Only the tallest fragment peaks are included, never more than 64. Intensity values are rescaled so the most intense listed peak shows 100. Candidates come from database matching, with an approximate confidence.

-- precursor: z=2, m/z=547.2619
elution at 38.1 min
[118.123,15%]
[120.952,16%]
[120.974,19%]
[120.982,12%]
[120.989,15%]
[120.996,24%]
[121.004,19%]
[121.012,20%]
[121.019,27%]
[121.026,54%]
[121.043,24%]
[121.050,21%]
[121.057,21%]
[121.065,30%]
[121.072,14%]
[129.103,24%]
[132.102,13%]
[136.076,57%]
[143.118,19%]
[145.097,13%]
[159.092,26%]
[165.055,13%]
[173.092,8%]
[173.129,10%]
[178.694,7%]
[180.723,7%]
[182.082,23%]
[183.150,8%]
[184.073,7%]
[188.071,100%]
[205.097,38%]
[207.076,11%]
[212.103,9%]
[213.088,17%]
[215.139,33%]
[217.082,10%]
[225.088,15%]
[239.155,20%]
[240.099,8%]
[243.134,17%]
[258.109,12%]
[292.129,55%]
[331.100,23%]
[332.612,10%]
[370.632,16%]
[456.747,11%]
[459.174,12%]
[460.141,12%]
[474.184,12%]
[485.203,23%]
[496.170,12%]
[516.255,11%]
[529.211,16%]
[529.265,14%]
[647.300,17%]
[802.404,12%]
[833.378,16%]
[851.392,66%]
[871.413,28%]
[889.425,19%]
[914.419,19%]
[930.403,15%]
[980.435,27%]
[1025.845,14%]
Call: LEKQSSESW, very strong
Calculated mass: 1092.5088 Da
Precursor error: +0.5 ppm
Intensity explained: 26%
Bond coverage: 4 of 8
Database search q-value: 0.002
Protein: Zinc finger protein 280D (ZNF280D, Q6N043)
Taxon: Homo sapiens
Precursor neutral mass: 1092.509 Da
Annotated peaks:
y1	205.10
y2	292.13
y7	851.39
y8	980.44
b2	243.13
b7	802.40
b8	889.43
y7-H2O	833.38
b8-H2O	871.41
a2	215.14
immonium W	159.09

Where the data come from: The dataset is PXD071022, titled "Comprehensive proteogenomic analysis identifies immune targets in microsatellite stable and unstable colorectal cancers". The sample analysed here came from Homo sapiens. No digest: the peptides were measured without adding a protease. Acquisition was done on Orbitrap Ascend.